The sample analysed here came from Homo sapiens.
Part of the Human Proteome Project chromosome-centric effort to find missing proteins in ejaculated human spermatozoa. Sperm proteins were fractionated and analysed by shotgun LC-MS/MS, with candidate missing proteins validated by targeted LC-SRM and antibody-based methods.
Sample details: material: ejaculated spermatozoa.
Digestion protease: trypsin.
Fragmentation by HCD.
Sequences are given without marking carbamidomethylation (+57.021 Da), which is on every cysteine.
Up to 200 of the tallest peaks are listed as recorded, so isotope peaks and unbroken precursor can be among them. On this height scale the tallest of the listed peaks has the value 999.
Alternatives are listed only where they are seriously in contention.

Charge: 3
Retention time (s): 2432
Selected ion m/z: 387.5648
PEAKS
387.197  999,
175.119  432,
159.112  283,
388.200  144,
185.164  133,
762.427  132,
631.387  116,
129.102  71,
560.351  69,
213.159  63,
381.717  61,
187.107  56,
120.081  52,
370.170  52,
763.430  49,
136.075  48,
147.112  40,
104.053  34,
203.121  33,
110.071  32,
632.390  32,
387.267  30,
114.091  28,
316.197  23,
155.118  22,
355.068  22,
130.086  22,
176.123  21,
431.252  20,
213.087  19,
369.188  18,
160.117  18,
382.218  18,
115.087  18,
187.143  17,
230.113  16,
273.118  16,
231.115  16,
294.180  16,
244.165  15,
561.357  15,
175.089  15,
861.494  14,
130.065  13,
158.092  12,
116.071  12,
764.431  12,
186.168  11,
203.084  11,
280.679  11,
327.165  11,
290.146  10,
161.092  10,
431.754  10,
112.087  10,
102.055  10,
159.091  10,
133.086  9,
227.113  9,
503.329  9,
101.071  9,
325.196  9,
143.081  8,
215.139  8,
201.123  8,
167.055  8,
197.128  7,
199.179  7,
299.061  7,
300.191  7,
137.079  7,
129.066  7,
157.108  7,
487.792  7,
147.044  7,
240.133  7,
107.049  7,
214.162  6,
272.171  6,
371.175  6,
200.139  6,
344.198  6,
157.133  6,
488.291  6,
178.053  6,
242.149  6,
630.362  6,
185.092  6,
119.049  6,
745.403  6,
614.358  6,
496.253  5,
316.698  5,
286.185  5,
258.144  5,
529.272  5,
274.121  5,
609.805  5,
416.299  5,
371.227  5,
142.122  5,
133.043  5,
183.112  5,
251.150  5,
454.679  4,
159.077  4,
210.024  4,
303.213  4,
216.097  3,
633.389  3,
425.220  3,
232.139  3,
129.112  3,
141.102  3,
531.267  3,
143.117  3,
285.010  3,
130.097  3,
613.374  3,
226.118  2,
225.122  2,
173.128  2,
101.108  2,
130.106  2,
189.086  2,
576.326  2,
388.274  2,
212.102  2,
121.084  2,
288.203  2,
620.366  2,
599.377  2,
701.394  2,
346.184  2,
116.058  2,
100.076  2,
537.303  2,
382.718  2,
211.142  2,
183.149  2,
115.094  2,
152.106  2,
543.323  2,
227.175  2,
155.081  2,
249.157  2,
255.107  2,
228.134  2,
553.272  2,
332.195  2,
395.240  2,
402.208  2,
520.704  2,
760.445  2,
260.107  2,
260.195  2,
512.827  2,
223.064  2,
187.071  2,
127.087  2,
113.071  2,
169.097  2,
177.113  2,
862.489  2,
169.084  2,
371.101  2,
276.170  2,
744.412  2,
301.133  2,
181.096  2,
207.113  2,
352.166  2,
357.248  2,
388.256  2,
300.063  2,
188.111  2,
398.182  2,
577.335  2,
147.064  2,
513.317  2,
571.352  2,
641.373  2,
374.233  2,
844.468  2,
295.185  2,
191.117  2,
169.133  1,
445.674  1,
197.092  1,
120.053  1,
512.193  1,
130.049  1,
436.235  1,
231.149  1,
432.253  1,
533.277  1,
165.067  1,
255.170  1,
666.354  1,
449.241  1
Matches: {"SVLVMAGSLKR": "99%"}
Calculated mass: 1159.6747 Da
Precursor mass error: -1.8 ppm
Share of listed intensity explained: 47%
Backbone bonds with an ion: 9 of 10
Protein: Dynein axonemal heavy chain 6 (DNAH6, Q9C0G6)
Residues: 1651-1661
Organism: Homo sapiens
Order taken from the database: S1-V2
Fragment annotation:
m/z 175.12: y1
m/z 159.11: a2
m/z 185.16: VL-CO internal
m/z 762.43: y7
m/z 631.39: y6
m/z 560.35: y5
m/z 213.16: VL internal
m/z 381.72: y7(2+)
m/z 187.11: b2
m/z 763.43: y7 13C
m/z 104.05: imm(M)
m/z 203.12: VM-CO internal
m/z 632.39: y6 13C
m/z 316.20: y6(2+)
m/z 176.12: y1 13C
m/z 431.25: y8(2+)
m/z 160.12: a2 13C
m/z 382.22: y7(2+) 13C
m/z 231.12: VM internal
m/z 561.36: y5 13C
m/z 175.09: MA-CO internal
m/z 861.49: y8
m/z 158.09: y1-NH3
m/z 764.43: y7 13C2
m/z 186.17: VL-CO internal 13C
m/z 203.08: MA internal
m/z 280.68: y5(2+)
m/z 431.75: y8(2+) 13C
m/z 112.09: imm(R-NH3)
m/z 503.33: y4
m/z 101.07: AG-CO internal
m/z 201.12: SL internal
m/z 300.19: b3
m/z 129.07: AG internal
m/z 157.11: y1-H2O
m/z 487.79: y9(2+)
m/z 240.13: GSL-H2O internal
m/z 214.16: VL internal 13C
m/z 200.14: y3-NH3(2+)
m/z 344.20: LVM internal
m/z 488.29: y9(2+) 13C
m/z 614.36: y6-NH3
m/z 316.70: y6(2+) 13C
m/z 286.19: y2-NH3
m/z 258.14: GSL internal
m/z 416.30: y3
m/z 183.11: SL-H2O internal
m/z 303.21: y2
m/z 216.10: AGS internal
m/z 633.39: y6 13C2
m/z 129.11: imm(R)
m/z 613.37: y6-H2O
m/z 173.13: SL-CO internal
m/z 101.11: imm(K)
m/z 382.72: y7(2+) 13C2
m/z 543.32: y5-NH3
m/z 260.11: MAG internal
m/z 169.10: b2-H2O
m/z 744.41: y7-H2O
m/z 188.11: b2 13C
m/z 844.47: y8-NH3
m/z 432.25: y8(2+) 13C2